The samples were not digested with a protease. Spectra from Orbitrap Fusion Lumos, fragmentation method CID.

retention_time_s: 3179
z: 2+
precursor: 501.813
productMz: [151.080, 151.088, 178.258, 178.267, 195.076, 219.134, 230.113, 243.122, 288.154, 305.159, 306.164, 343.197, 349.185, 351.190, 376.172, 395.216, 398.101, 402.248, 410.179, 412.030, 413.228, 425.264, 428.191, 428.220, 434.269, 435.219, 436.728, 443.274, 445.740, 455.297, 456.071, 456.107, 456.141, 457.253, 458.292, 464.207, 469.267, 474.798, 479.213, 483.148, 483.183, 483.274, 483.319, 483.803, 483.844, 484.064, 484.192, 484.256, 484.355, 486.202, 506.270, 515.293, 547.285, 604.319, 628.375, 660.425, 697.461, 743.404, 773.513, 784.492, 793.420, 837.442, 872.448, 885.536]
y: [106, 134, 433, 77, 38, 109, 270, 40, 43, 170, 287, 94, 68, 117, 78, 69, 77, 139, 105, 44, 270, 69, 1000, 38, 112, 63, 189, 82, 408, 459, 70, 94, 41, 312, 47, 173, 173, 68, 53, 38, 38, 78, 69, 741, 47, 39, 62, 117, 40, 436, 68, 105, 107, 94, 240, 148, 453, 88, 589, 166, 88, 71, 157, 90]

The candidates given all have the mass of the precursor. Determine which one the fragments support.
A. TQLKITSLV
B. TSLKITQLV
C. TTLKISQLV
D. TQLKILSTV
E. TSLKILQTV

D
Ion matches (b and y): 6 for A, 2 for B, 2 for C, 10 for D and 4 for E.

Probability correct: 0.99
Identified fragments:
219.134 → y2
306.164 → y3
660.425 → y6
773.513 → y7
230.113 → b2
343.197 → b3
697.461 → b6
784.492 → b7
885.536 → b8
443.274 → b8++
288.154 → y3-H2O
434.269 → b8-H2O++